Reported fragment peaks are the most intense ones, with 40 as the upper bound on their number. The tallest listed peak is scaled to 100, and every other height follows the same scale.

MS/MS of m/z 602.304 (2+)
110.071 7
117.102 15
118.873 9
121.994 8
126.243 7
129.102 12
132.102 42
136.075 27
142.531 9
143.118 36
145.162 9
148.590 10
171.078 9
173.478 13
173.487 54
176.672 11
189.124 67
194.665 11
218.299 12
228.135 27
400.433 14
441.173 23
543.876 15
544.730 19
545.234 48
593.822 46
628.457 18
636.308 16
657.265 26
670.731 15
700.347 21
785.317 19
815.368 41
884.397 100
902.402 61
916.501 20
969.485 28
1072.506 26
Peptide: VQFSHTDSIGL (0.99)
Modified residues: none | Explained intensity: 44% | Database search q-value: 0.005 | Source protein: Ubiquitin carboxyl-terminal hydrolase 11 (USP11, P51784) | Location: 213-223 | Taxon: Homo sapiens | Observed mass: 1202.593 Da
Fragment annotation: b8-H2O at 884.40, y2 at 189.12, b8 at 902.40, y1 at 132.10, b7 at 815.37, b2 at 228.14, b10 at 1072.51, int(SHTD) at 441.17, b6 at 700.35, immonium H at 110.07

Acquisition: The sample analysed here came from Homo sapiens. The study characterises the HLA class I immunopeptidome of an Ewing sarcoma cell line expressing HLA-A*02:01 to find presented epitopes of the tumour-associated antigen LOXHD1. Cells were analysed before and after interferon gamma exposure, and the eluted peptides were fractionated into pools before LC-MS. Recorded for this sample: run type: fraction series; strain: SK-N-MC expressing HLA-A*02:01; material: cells; health: Ewing sarcoma; treatment: untreated; extract: HLA class I peptides (bb7.2 immunoprecipitation); fraction: 10. Note that the peptides were measured with no protease digestion. Data were collected on Orbitrap Fusion.